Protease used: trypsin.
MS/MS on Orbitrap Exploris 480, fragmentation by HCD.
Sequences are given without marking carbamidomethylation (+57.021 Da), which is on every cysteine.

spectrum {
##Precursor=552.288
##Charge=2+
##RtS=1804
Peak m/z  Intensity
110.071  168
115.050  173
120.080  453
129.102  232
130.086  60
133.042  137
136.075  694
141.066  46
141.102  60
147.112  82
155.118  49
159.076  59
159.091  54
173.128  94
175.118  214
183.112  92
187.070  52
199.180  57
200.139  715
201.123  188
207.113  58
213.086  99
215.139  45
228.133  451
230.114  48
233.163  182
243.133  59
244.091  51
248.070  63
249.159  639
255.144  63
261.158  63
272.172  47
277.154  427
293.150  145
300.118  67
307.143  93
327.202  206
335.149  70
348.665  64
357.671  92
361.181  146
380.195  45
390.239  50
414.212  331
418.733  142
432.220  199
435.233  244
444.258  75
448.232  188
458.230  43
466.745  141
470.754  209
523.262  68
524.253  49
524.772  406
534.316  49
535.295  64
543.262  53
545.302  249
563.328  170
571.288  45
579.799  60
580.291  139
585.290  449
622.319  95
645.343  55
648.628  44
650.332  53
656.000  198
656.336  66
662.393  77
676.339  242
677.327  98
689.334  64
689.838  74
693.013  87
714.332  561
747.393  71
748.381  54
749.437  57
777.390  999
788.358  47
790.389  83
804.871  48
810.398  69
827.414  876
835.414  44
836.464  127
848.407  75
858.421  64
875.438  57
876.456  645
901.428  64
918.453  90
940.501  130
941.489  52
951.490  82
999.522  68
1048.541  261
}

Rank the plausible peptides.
{"YLLEHLCR": "99%"}

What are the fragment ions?
175.118 -> y1; 335.149 -> y2; 448.232 -> y3; 585.290 -> y4; 293.150 -> y4++; 714.332 -> y5; 357.671 -> y5++; 827.414 -> y6; 414.212 -> y6++; 940.501 -> y7; 470.754 -> y7++; 277.154 -> b2; 390.239 -> b3; 656.336 -> b5; 348.665 -> y5-H2O++; 249.159 -> a2; 110.071 -> Imm-H; 133.042 -> Imm-C(cam); 136.075 -> Imm-Y

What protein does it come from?
Rho GTPase-activating protein 9 (ARHGAP9, Q9BRR9), residues 687 to 694.

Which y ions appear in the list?
y1, y2, y3, y4, y5, y6 and y7.